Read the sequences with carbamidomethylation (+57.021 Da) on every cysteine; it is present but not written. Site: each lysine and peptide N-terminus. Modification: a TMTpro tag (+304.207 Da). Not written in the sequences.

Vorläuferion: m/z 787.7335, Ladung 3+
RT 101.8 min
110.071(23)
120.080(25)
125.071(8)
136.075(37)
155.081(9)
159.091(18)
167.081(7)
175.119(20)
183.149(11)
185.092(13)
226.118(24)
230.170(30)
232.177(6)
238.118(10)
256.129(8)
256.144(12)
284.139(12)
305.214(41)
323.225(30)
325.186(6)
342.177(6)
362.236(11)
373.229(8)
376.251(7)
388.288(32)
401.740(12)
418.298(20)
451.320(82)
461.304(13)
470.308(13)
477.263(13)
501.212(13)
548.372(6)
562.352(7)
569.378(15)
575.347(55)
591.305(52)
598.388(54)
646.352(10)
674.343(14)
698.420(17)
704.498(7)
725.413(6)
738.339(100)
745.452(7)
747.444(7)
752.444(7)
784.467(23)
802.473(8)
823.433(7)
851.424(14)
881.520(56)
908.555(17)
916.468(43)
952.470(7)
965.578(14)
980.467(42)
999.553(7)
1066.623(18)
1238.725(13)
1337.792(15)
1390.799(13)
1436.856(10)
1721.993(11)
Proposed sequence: GDNM[Oxidation]LEPSANMPWFK, 0.99
PTMs: oxidation on M4
Molecular formula: C93[13C]14H163N21[15N]4O30S2
Cleavages seen: 10 of 14
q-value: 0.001
Source protein: Elongation factor 1-alpha 1 (Eef1a1, P10126)
Protein positions: 198-212
Cleavage: one end was not made by the enzyme
Order taken from the database: P7-M11
Assignments: {"y1 +K": 451.32, "y2 +F": 598.39, "y3 +W": 784.47, "y4 +P": 881.52, "b1 +G": 362.24, "b2 +D": 477.26, "b3 +N": 591.31, "b4 +M[Oxidation]": 738.34, "b5 +L": 851.42, "b6 +E": 980.47, "b4-CH4SO": 674.34, "b6-CH4SO": 916.47, "a5": 823.43, "a6": 952.47, "internal PSA-H2O": 238.12, "internal PSA": 256.13, "internal PSANM": 501.21, "imm F": 120.08, "imm W": 159.09, "cleaved tag": 305.21}

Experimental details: Sample organism: Mus musculus. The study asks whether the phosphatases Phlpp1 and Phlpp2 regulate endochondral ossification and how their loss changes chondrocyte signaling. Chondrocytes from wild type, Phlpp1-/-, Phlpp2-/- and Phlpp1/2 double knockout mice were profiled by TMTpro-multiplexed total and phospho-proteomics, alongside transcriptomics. The sample: material: chondrocytes; extract: total protein (unenriched); fraction: 07. Proteins were proteolysed with trypsin. Source instrument: Orbitrap Fusion Lumos.